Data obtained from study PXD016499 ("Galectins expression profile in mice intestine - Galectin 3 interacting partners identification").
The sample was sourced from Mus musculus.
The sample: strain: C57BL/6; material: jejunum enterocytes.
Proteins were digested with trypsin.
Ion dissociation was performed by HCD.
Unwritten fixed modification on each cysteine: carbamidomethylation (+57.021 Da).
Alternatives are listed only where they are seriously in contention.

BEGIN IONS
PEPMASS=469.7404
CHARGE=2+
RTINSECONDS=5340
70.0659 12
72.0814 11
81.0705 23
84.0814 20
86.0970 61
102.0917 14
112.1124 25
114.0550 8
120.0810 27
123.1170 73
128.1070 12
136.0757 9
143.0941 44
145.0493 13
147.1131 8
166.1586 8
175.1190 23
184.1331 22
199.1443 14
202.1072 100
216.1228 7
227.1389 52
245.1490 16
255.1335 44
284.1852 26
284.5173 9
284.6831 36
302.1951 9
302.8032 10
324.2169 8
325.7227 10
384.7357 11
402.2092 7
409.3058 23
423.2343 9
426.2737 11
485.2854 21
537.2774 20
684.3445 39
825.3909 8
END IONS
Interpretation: [+26.0157]-IDFNTFR
Confidence in the match: 0.65
Other candidates: none found
Fragment ions: 175.1190 [y(1)], 423.2343 [y(3)], 537.2774 [y(4)], 684.3445 [y(5)], 255.1335 [b(2)], 112.1124 [a(1)], 227.1389 [a(2)], 86.0970 [immonium L/I], 120.0810 [immonium F]